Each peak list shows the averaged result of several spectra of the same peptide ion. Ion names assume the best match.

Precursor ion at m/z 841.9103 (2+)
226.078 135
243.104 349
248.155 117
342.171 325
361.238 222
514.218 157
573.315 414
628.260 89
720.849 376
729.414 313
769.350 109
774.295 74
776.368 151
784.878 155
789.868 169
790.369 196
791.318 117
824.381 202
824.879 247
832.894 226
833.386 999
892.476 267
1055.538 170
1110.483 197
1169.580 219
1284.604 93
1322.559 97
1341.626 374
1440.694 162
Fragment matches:
- 226.078: b2-NH3
- 243.104: b2
- 248.155: y2
- 342.171: b3
- 361.238: y3
- 514.218: b5
- 573.315: y5
- 628.260: b6
- 720.849: y12^2
- 729.414: y6
- 774.295: b7-NH3
- 776.368: y13-NH3^2
- 784.878: y13^2
- 791.318: b7
- 832.894: precursor-H2O^2
- 833.386: precursor-NH3^2
- 892.476: y7
- 1055.538: y8
- 1110.483: b9
- 1169.580: y9
- 1284.604: y10
- 1322.559: b11
- 1341.626: y11
- 1440.694: y12
Proposed peptide: NQVGDNYYRPDLTK 99%
Mods: none
Formula: C73H111N21O25
Cleavages seen: 11 of 13
Residues the ladder does not order: P10-D11, T13-K14

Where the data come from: In terms of species, the sample is from Zea mays. Tandem mass spectra were obtained by CID.